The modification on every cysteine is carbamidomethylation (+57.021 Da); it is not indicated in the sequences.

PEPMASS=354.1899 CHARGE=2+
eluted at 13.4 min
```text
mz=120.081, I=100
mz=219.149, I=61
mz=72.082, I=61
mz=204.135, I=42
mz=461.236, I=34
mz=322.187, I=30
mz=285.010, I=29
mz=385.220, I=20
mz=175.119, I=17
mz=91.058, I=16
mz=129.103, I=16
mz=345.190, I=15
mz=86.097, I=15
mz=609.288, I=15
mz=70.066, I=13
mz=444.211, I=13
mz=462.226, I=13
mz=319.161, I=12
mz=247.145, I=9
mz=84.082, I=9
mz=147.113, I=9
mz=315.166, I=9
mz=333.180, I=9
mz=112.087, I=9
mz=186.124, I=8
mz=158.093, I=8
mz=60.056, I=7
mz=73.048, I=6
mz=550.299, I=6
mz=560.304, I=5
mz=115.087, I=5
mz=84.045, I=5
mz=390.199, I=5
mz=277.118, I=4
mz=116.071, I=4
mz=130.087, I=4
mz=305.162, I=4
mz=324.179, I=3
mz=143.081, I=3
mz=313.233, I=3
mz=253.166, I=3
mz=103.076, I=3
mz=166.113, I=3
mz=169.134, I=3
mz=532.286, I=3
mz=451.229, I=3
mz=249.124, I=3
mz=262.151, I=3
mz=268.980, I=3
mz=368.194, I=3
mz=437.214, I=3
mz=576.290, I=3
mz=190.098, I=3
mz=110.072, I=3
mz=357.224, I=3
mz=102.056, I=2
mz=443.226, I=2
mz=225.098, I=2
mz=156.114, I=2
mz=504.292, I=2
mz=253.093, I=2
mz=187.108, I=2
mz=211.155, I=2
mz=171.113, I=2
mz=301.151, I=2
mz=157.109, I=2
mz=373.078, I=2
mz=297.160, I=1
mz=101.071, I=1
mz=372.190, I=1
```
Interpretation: FVAADGK (99%)
PTMs: none
Molecular formula: C32H50N8O10
Theoretical neutral mass: 706.3650 Da
Precursor error: +0.4 ppm
Matched intensity: 56%
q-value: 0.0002
Source protein: SsuA/THI5-like domain-containing protein (FRAAL0148, Q0RUB6)
Location: 183-189
Species: Frankia alni
Order not fixed by the main ion series: none
Peak annotations:
  72.082 immonium V
  84.082 immonium K-NH3
  115.087 AA-CO internal
  120.081 immonium F
  129.103 y1-H2O
  130.087 y1-NH3
  143.081 AA internal
  147.113 y1
  171.113 VA internal
  186.124 y2-H2O
  187.108 y2-NH3
  204.135 y2
  219.149 a2
  247.145 b2
  301.151 y3-H2O
  319.161 y3
  372.190 y4-H2O
  390.199 y4
  443.226 y5-H2O
  444.211 y5-NH3
  461.236 y5
  560.304 y6

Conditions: Taxon: Frankia alni ACN14a. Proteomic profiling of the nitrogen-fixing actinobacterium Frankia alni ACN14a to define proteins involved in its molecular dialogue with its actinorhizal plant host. Experimental condition: strain: ACN14a. Protease: trypsin. Instrument of acquisition: Q Exactive.